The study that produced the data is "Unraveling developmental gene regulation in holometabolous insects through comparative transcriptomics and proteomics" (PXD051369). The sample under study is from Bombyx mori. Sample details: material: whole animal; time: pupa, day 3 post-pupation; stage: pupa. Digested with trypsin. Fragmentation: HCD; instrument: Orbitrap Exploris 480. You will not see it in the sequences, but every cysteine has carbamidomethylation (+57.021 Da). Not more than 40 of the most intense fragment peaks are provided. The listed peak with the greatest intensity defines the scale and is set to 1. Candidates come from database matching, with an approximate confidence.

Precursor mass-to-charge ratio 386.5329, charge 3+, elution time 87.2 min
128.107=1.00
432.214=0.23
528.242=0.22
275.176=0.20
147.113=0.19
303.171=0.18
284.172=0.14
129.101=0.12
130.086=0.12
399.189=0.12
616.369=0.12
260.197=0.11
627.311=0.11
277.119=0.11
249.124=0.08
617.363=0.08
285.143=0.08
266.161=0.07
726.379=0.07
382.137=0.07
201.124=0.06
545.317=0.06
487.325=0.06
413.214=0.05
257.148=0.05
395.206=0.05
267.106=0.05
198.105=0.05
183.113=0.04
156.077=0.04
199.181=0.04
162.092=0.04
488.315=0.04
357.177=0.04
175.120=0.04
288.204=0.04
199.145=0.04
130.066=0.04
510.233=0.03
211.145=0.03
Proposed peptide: (+42.01)-LFEVVDEHK
Estimated confidence: 0.90
Mods: acetylation on the N-terminus; Formula: C53H80N12O17; Monoisotopic mass: 1156.5764 Da; Backbone bonds with an ion: 7 of 8; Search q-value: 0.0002; Source protein: 40S ribosomal protein S6 (RpS6, Q5UAN8); Species: Bombyx mori; Order not shown by the fragments: L1-F2
Assigned peaks:
147.113	y1
284.172	y2
413.214	y3
528.242	y4
627.311	y5
726.379	y6
303.171	b2
432.214	b3
129.101	y1-H2O
130.086	y1-NH3
266.161	y2-H2O
395.206	y3-H2O
198.105	y3-H2O^2
510.233	y4-H2O
128.107	a1
275.176	a2
199.145	VV internal
249.124	FE-CO internal
277.119	FE internal
382.137	DEH internal